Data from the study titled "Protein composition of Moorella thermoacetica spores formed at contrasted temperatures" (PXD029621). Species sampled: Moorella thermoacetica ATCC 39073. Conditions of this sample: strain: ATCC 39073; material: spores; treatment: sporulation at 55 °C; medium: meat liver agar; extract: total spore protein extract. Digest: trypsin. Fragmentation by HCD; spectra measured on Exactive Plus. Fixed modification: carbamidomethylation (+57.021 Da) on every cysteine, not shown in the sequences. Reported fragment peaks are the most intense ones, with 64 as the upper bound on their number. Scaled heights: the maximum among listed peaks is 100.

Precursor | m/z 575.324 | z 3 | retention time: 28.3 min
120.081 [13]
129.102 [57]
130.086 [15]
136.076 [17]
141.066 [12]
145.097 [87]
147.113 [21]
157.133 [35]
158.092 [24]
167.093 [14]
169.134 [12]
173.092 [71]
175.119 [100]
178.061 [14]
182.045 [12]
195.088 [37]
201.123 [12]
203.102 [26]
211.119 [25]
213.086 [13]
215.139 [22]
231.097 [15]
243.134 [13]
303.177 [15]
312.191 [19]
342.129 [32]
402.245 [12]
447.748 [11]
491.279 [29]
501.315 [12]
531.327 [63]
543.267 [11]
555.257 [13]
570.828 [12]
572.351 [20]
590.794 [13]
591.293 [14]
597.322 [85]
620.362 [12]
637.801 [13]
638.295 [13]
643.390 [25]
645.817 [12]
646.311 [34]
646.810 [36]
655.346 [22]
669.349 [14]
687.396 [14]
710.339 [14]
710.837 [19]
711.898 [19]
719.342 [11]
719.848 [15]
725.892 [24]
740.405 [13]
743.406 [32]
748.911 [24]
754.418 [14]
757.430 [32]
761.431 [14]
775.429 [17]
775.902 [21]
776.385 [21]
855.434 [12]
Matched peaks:
175.119  y1
531.327  y5
743.406  y7
570.828  y11++
620.362  y12++
748.911  y14++
655.346  b6
754.418  b7
491.279  b9++
597.322  b11++
669.349  b13++
725.892  b14++
775.429  b15++
158.092  y1-NH3
740.405  y14-NH3++
211.119  b2-NH3
Leading candidate: ARQEVAVARPDGSLVR
How sure: very high, 99%
Not ruled out: n/a
Mods: none | Theoretical neutral mass: 1722.9489 Da | Intensity explained: 33% | Bond coverage: 10 of 15 | From protein: Large ribosomal subunit assembly factor BipA (bipA, Q2RH95) | Residues whose order the peaks leave open: A1-R2, Q3-E4, A8-R9, P10-D11, G12-S13
Looks chimeric with: TALEQGDNHNAAVNLR (3+, m/z 574.96): b2 173.092, y3 402.245, y4 501.315, y5 572.351, y6 643.390, y7 757.430